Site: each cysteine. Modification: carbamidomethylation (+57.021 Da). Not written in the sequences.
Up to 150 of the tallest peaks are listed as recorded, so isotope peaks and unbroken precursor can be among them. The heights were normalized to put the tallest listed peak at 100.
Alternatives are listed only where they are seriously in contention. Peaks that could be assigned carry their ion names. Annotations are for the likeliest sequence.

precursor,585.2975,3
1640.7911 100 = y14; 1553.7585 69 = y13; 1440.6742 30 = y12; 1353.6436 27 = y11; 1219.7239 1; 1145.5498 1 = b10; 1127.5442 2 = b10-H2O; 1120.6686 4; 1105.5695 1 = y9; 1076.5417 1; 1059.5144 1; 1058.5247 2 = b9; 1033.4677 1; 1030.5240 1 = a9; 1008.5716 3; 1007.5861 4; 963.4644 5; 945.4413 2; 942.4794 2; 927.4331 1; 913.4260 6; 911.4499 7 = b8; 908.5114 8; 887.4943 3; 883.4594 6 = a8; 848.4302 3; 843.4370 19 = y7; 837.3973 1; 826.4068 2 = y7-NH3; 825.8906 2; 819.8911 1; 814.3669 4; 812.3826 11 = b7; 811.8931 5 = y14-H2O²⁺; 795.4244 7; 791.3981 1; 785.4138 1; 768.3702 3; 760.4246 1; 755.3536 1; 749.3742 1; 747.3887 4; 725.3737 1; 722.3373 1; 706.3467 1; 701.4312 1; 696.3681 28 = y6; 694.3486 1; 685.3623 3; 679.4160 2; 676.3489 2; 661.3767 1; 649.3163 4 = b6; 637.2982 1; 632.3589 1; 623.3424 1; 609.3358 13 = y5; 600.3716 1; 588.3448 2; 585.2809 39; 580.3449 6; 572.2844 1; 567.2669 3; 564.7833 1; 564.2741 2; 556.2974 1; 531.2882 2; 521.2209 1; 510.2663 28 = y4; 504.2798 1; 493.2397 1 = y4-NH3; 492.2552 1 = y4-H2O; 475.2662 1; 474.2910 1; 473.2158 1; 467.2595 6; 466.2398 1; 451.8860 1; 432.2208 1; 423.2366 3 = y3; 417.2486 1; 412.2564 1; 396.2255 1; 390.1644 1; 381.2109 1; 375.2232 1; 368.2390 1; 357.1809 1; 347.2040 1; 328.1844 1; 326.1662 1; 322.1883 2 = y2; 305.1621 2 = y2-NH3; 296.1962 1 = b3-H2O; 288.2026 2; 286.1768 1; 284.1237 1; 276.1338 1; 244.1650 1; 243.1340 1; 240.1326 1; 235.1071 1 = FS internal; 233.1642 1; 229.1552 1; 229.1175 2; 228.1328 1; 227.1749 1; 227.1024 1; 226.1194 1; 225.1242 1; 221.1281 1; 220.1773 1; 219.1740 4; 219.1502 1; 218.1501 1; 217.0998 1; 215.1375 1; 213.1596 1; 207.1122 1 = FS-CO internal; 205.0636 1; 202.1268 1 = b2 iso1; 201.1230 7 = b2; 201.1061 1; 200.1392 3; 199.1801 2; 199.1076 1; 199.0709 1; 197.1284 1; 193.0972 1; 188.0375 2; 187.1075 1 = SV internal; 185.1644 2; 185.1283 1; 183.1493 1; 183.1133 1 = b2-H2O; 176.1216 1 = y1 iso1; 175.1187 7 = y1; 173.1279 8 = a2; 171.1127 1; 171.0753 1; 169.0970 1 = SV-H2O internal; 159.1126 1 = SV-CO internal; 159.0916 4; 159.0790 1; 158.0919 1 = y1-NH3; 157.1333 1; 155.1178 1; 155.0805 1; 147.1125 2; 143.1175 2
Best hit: ISLSPEYVFSVSTFR and a sodium ion in place of a proton (+21.982 Da), position not fixed by the fragments
How sure: 90%
Competing matches: none in contention
Protein: Collagen alpha-3(VI) chain (COL6A3, P12111)
Residues: 1381-1395
Observed mass: 1752.871 Da

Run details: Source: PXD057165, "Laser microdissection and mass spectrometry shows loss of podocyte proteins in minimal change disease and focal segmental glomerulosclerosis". The sample was taken from Homo sapiens. Sample conditions: material: kidney glomeruli (laser-microdissected, FFPE biopsy); clinical group: membranous nephropathy. Protease for the digest: trypsin. For these measurements the instrument was Q Exactive.